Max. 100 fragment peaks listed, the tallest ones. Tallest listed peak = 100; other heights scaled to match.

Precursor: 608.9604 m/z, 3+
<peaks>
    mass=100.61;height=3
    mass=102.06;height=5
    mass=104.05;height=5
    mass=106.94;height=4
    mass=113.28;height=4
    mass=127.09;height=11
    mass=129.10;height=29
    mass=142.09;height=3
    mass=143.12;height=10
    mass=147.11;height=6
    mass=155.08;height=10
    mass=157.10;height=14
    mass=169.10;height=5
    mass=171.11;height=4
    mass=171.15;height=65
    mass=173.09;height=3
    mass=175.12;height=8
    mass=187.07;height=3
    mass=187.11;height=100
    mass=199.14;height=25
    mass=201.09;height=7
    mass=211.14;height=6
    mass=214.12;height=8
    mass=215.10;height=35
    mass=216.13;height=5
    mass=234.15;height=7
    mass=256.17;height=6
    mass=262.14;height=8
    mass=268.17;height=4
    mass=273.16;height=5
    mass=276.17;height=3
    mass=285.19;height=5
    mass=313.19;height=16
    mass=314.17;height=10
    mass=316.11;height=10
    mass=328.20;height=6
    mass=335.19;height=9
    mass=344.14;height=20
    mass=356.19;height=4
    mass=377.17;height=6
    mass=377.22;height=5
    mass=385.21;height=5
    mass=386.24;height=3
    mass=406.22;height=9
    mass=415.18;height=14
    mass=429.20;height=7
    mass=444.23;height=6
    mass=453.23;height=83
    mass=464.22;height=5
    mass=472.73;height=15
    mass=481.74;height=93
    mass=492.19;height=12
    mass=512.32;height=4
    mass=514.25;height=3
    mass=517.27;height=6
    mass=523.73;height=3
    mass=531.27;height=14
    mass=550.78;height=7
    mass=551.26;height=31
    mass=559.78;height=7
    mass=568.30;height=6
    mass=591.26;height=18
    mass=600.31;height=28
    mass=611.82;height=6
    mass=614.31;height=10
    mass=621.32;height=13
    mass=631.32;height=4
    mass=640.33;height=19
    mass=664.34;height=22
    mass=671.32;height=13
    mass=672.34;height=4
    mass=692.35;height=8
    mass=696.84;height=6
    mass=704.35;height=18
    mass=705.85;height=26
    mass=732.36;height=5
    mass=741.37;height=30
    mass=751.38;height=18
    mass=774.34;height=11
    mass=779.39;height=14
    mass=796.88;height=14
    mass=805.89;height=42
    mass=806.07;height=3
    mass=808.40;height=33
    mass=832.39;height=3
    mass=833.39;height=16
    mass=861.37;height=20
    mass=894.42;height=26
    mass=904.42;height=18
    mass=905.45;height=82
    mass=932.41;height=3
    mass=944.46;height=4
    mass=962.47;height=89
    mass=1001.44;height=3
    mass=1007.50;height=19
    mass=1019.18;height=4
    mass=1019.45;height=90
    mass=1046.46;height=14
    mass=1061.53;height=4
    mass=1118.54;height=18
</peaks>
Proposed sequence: DVEAMGSKIDSASQATSK
How sure: 0.99
Not ruled out: -
Modifications: none | Chemical formula: C73H125N21O31S | Mass error: +1.2 ppm | Taxon: Akkermansia muciniphila | Observed mass: 1823.859 Da | Order not shown by the fragments: D1-V2, S13-Q14
Matched peaks: 187.11 [a2], 805.89 [y16++], 215.10 [b2], 741.37 [y15++], 129.10 [y1-H2O], 705.85 [y14++], 894.42 [y9], 344.14 [b3], 1007.50 [y10], 640.33 [y13++], 796.88 [y16-H2O++], 779.39 [y8], 415.18 [b4], 621.32 [y6], 335.19 [y3], 406.22 [y4], 692.35 [y7], 559.78 [y11-NH3++], 234.15 [y2], 568.30 [y11++], 147.11 [y1], 611.82 [y12++], 696.84 [y14-H2O++], 102.06 [Imm-E], 104.05 [Imm-M], 216.13 [y2-H2O], 732.36 [y15-H2O++], 273.16 [int GSK], 631.32 [y13-H2O++], 386.24 [int GSKI]
Likely interfering peptide: VVDAEIVDDDK/2 at m/z 609.30, with 199.14 [b2], 262.14 [y2], 314.17 [b3], 377.17 [y3], 492.19 [y4], 514.25 [b5], 591.26 [y5], 704.35 [y6], 833.39 [y7], 904.42 [y8], 1019.45 [y9]

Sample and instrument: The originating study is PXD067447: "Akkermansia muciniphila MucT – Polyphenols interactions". In terms of species, the sample is from Akkermansia muciniphila ATCC BAA-835. Experimental condition: strain: MucT (ATCC BAA-835); material: cells; medium: basal medium; treatment: vehicle control; time: 21 h. Digested with trypsin. Instrument: Orbitrap Exploris 480 (fragmentation by HCD).